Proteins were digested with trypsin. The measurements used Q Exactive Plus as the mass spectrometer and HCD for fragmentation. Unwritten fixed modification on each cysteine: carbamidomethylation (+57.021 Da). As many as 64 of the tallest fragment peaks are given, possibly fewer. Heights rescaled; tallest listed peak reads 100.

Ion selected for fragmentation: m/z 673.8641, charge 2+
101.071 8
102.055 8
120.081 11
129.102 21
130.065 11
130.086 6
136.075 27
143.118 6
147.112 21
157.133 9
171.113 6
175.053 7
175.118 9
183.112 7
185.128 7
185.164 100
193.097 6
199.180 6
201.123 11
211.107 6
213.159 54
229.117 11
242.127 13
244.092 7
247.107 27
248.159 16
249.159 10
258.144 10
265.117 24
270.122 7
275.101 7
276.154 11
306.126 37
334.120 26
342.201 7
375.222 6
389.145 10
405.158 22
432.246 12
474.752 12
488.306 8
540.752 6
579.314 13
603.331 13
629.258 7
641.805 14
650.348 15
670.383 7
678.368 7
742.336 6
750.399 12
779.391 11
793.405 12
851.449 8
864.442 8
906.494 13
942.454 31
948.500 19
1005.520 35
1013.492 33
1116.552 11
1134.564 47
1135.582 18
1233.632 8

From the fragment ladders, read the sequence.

The precursor m/z of 673.8641 at charge 2+ translates to a neutral mass of 1345.714 Da.

With water plus a proton (19.018) as the starting point, the y ladder from the C-terminus reads:
y1 147.112: +128.094 = K
y2 276.154: +129.042 = E
y3 375.222: +99.068 = V
y4 488.306: +113.084 = L/I
y5 603.331: +115.025 = D
y6 750.399: +147.068 = F
y7 851.449: +101.050 = T
y8 948.500: +97.051 = P
y9 1005.520: +57.020 = G
y10 1134.564: +129.044 = E
y11 1233.632: +99.068 = V
From the end of the y ladder to the whole peptide (MH+): 113.09 = L/I

The b series is read from the N-terminus and starts from a proton (1.007):
b2 213.159: +212.152 = possibly L/I + V (order not shown)
b3 342.201: +129.042 = E

Sequence matched: IVEGPTFDLVEK (theoretical mass 1345.713 Da). Caveat: nothing in these steps tells L from I.

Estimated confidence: near certain, 99%
What each peak is:
y1 147.112
y2 276.154
y3 375.222
y4 488.306
y5 603.331
y6 750.399
y7 851.449
y8 948.500
y8^2+ 474.752
y9 1005.520
y10 1134.564
y11 1233.632
b2 213.159
b3 342.201
y1-H2O 129.102
y1-NH3 130.086
y2-H2O 258.144
y10-H2O 1116.552
b6-H2O 579.314
a2 185.164
int(VE-CO) 201.123
int(VE-H2O) 211.107
int(VE) 229.117
immonium E 102.055
immonium F 120.081